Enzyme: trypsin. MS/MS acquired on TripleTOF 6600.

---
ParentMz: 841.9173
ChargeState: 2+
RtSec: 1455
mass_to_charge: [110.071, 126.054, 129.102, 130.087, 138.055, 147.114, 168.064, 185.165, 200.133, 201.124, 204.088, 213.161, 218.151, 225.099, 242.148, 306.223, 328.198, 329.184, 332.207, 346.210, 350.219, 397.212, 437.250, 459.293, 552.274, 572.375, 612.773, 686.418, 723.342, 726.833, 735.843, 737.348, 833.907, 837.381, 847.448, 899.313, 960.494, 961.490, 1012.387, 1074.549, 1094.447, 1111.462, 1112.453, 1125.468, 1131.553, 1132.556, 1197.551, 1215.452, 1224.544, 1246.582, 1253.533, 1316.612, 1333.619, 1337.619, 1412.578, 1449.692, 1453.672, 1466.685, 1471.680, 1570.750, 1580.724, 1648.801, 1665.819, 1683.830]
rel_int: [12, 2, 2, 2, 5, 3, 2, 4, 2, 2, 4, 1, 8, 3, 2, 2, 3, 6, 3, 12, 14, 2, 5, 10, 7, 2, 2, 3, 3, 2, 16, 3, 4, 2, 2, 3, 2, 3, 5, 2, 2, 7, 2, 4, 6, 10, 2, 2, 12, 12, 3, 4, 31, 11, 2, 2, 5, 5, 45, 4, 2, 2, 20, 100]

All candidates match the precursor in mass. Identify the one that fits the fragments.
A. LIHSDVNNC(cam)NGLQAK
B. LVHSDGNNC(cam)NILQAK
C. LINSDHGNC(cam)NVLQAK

LVHSDGNNC(cam)NILQAK, listed as B. Compare the matched b and y ions: 7 for A, 22 for B and 9 for C.

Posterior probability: 0.99
Fragment assignments: 110.071 is immonium H, 129.102 is y1-H2O, 130.087 is y1-NH3, 147.114 is y1, 185.165 is a2, 201.124 is y2-NH3, 213.161 is b2, 218.151 is y2, 225.099 is int(HS), 242.148 is int(LQ), 328.198 is y3-H2O, 329.184 is y3-NH3, 332.207 is b3-H2O, 346.210 is y3, 350.219 is b3, 437.250 is b4, 459.293 is y4, 552.274 is b5, 572.375 is y5, 612.773 is b11 2+, 686.418 is y6, 723.342 is b7, 726.833 is y13-H2O 2+, 735.843 is y13 2+, 837.381 is b8, 960.494 is y8, 1074.549 is y9, 1094.447 is b10-NH3, 1111.462 is b10, 1131.553 is y10, 1224.544 is b11, 1246.582 is y11, 1316.612 is y12-NH3, 1333.619 is y12, 1337.619 is b12, 1453.672 is y13-NH3